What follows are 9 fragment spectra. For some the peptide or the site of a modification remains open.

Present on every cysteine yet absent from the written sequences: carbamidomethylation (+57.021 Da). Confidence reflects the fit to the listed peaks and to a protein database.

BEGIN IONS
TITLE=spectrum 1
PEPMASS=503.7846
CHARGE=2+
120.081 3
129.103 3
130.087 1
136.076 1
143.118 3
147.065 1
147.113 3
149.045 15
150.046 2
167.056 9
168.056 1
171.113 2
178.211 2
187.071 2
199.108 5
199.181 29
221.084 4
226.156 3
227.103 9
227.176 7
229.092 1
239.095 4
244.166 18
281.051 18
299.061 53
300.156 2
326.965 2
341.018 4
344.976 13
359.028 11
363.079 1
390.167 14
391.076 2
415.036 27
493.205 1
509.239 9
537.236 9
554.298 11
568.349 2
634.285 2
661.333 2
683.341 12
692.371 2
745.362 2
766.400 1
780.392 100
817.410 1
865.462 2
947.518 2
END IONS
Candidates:
- LLPEYFPK, probability 85%
Explained peaks: 147.113 = y1; 244.166 = y2; 554.298 = y4; 683.341 = y5; 780.392 = y6; 227.176 = b2; 129.103 = y1-H2O; 130.087 = y1-NH3; 226.156 = y2-H2O; 199.181 = a2; 199.108 = internal PE-CO; 227.103 = internal PE; 390.167 = internal PEY; 537.236 = internal PEYF; 634.285 = internal PEYFP; 120.081 = immonium F; 136.076 = immonium Y

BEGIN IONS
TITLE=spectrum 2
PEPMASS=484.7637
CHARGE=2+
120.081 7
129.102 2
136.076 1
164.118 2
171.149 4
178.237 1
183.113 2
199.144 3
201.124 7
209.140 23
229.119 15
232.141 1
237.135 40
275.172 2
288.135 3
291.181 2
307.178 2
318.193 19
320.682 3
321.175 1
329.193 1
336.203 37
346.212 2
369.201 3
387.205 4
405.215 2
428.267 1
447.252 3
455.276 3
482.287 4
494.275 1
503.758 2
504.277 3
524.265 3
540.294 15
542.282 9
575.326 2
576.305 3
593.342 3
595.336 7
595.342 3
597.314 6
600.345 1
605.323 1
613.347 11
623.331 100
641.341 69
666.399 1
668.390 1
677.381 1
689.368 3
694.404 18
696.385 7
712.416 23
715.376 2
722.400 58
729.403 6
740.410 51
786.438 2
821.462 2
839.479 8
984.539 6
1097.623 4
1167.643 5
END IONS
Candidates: no reliable match

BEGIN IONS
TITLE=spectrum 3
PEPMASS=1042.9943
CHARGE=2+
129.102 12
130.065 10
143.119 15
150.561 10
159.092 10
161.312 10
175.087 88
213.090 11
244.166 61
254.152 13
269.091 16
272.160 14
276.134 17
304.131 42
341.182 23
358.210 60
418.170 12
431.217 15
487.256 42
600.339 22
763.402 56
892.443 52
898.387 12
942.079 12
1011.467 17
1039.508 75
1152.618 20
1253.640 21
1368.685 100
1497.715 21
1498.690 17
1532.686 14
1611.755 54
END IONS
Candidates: no reliable match

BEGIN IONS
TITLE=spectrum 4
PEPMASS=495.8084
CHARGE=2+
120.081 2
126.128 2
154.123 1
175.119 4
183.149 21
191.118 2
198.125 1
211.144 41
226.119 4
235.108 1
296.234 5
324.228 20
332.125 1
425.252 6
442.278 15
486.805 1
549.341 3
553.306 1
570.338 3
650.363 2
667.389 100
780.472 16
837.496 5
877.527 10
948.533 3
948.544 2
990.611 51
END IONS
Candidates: unidentified

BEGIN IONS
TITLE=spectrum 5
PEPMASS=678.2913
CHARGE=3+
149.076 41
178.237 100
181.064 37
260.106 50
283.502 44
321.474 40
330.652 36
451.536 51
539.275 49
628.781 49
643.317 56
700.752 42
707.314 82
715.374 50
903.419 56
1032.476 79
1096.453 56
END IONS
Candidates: not identified

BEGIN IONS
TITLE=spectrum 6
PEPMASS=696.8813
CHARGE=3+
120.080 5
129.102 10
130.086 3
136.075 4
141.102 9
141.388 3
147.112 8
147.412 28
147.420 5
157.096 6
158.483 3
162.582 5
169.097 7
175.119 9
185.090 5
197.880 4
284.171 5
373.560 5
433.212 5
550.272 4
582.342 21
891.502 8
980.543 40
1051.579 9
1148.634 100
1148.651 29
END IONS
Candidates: no confident match

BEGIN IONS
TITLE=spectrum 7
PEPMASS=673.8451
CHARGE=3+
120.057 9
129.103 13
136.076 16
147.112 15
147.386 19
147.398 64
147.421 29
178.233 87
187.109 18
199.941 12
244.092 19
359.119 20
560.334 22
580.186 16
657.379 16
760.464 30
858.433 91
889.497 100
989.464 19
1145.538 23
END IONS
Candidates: no reliable match

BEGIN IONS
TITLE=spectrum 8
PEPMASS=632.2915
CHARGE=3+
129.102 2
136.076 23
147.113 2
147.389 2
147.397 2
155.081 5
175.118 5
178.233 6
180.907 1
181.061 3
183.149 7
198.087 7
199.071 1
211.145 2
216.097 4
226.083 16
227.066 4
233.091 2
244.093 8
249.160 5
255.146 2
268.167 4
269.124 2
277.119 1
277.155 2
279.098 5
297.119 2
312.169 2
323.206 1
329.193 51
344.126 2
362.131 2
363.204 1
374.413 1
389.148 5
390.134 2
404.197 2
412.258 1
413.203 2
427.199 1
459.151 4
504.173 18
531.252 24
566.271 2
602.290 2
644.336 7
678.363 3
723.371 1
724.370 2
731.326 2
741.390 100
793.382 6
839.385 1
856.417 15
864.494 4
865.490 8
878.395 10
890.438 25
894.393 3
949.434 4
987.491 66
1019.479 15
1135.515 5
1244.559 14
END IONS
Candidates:
- GSALSWFEAWEPETER, probability 55%
Explained peaks: 175.118 = y1; 216.097 = b3; 602.290 = b6; 878.395 = b8; 949.434 = b9; 1135.515 = b10; 731.326 = y11-H2O++; 198.087 = b3-H2O

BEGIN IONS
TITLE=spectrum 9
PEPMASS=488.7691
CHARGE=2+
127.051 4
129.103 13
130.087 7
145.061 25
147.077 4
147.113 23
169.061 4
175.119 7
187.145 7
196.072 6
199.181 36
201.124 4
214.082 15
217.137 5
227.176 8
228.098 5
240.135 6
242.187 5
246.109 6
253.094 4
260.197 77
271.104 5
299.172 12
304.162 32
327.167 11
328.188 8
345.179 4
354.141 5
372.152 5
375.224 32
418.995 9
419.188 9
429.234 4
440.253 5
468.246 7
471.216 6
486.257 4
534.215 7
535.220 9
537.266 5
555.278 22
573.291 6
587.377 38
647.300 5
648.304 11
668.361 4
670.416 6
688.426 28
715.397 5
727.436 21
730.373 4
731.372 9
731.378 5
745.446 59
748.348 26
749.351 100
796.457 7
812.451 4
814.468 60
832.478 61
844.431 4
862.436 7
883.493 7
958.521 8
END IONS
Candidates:
- GSSGTVIDLK, probability 99%
Species: Trichoplusia ni
Explained peaks: 147.113 = y1; 260.197 = y2; 375.224 = y3; 587.377 = y5; 688.426 = y6; 745.446 = y7; 832.478 = y8; 145.061 = b2; 129.103 = y1-H2O; 130.087 = y1-NH3; 242.187 = y2-H2O; 670.416 = y6-H2O; 727.436 = y7-H2O; 814.468 = y8-H2O; 127.051 = b2-H2O; 214.082 = b3-H2O; 271.104 = b4-H2O; 372.152 = b5-H2O; 471.216 = b6-H2O; 201.124 = internal TV; 228.098 = internal SGT-H2O; 246.109 = internal SGT; 328.188 = internal VID; 345.179 = internal SGTV; 429.234 = internal TVID

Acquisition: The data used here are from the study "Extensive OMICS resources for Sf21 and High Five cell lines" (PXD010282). Species in the dataset: Spodoptera frugiperda and Trichoplusia ni. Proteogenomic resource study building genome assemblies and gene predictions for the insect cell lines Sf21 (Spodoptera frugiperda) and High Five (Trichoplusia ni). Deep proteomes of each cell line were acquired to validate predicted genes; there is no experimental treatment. Peptides were produced with trypsin as the protease. Peaks come from MaxQuant's processed lists, in which most multiply charged fragments are given as 1+.